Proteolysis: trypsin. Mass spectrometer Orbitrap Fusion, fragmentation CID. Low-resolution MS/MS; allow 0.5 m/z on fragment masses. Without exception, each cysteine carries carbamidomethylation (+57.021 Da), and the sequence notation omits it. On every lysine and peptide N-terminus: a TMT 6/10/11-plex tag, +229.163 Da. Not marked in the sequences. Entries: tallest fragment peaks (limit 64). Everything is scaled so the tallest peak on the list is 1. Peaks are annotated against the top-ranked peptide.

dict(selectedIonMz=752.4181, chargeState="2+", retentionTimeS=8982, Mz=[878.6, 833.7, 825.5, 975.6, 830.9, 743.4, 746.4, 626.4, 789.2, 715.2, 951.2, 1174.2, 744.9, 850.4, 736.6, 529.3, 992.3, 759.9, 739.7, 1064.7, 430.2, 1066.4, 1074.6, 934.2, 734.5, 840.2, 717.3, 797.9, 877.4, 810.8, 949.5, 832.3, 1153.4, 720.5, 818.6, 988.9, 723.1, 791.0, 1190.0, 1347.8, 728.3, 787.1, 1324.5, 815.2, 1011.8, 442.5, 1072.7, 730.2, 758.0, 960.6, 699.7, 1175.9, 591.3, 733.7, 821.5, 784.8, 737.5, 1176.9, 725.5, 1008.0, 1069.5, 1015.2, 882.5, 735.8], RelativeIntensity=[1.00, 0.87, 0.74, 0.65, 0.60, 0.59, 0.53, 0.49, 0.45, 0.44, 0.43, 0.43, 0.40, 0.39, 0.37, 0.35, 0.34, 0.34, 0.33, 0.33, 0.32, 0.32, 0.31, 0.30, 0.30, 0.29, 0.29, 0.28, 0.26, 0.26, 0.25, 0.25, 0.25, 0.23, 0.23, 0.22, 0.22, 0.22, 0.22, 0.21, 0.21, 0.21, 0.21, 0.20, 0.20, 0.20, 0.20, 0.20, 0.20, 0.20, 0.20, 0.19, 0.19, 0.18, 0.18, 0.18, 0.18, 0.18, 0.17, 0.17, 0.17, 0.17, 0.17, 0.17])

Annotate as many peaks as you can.
626.4 y_5
1074.6 y_8 +VWY
430.2 b_2 +SI
878.6 b_5 +VWY
1072.7 b_7 +PP
529.3 y_4 or b_3
975.6 y_7 or b_6
743.4 precursor-H2O++

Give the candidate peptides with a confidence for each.
SIVWYPPWAR
How sure: 99%